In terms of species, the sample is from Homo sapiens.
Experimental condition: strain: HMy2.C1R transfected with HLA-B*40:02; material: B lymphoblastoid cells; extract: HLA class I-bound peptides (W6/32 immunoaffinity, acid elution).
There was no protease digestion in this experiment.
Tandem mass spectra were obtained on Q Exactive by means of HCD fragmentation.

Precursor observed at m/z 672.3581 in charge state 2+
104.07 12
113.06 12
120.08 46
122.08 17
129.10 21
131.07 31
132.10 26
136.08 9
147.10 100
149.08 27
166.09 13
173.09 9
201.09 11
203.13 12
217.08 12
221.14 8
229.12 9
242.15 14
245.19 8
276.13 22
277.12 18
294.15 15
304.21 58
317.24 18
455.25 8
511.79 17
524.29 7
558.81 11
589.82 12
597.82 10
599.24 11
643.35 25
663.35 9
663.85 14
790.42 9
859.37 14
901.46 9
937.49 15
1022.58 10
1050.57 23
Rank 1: RETKQFFLQF
Conf.: confident
PTMs: none | Calculated mass: 1342.7034 Da | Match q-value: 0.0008 | From protein: Splicing factor 3A subunit 2 (SF3A2, Q15428) | Location: 201-210 | Species: Homo sapiens | Observed mass: 1342.702 Da | Order taken from the database: R1-Q5
Ions assigned: 120.08: immonium F; 166.09: y_1; 276.13: y_2-H2O; 277.12: y_2-NH3; 294.15: y_2; 589.82: b_9^2; 643.35: b_5; 663.35: precursor-H2O^2; 663.85: precursor-NH3^2; 790.42: b_6; 937.49: b_7; 1022.58: a_8; 1050.57: b_8